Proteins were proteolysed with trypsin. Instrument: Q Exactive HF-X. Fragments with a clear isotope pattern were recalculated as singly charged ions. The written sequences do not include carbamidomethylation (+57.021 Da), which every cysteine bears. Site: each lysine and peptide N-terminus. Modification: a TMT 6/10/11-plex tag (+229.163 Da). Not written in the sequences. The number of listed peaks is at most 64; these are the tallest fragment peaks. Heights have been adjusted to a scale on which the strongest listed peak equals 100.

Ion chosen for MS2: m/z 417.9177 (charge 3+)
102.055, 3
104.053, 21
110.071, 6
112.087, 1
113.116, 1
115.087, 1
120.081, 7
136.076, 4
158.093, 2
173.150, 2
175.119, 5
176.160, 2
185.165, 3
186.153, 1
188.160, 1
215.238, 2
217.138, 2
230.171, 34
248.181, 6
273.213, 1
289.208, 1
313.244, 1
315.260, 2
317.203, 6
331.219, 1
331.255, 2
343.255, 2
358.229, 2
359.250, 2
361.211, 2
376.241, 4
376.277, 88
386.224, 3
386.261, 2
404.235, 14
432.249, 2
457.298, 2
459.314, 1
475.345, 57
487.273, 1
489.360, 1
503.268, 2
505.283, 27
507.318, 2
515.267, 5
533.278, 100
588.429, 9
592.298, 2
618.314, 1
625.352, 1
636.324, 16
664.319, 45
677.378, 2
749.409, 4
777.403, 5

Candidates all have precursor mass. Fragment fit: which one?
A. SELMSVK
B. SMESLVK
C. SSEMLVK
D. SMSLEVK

Option: C; peptide: SSEMLVK. How many b and y ions match? 4 for A, 6 for B, 8 for C and 4 for D.

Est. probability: 99%
Matched peaks:
m/z 102.055: imm. E
m/z 104.053: imm. M
m/z 230.171: cleaved tag
m/z 289.208: a1
m/z 317.203: b1
m/z 359.250: y1-NH3
m/z 376.241: a2
m/z 376.277: y1
m/z 386.224: b2-H2O
m/z 404.235: b2
m/z 475.345: y2
m/z 505.283: a3
m/z 515.267: b3-H2O
m/z 533.278: b3
m/z 588.429: y3
m/z 636.324: a4
m/z 664.319: b4
m/z 749.409: a5
m/z 777.403: b5